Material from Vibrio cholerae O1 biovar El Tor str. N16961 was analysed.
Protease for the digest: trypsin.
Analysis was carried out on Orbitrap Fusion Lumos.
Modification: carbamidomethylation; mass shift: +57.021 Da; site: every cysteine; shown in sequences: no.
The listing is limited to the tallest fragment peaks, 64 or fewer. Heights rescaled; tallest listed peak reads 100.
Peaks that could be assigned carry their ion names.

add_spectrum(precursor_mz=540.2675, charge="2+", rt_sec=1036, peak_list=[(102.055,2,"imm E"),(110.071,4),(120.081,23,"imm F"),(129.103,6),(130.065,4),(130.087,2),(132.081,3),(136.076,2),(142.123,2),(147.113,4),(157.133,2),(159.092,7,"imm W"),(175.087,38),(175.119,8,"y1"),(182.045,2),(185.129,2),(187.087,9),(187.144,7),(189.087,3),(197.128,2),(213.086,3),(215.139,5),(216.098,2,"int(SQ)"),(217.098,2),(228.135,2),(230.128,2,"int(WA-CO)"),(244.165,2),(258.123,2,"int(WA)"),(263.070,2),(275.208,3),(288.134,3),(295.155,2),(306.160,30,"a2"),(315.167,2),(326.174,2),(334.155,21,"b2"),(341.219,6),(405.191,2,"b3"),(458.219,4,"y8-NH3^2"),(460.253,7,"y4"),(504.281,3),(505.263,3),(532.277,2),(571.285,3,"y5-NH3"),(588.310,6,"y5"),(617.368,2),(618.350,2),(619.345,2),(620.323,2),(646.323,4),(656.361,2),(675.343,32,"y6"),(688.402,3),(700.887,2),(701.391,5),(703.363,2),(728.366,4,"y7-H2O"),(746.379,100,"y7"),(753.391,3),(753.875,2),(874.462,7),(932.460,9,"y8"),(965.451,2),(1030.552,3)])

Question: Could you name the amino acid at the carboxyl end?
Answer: Arginine, i.e. R.

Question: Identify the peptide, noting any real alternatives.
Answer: FWASQGVER
Match confidence: 0.99
Apparently also in the isolation window: ITLNM[Oxidation]GVGEAINDKK, 3+, precursor 540.29. Ions: y1 147.113, b2 215.139, y2 275.208, y4 504.281, b6 646.323, y6 688.402, y8 874.462, y10 1030.552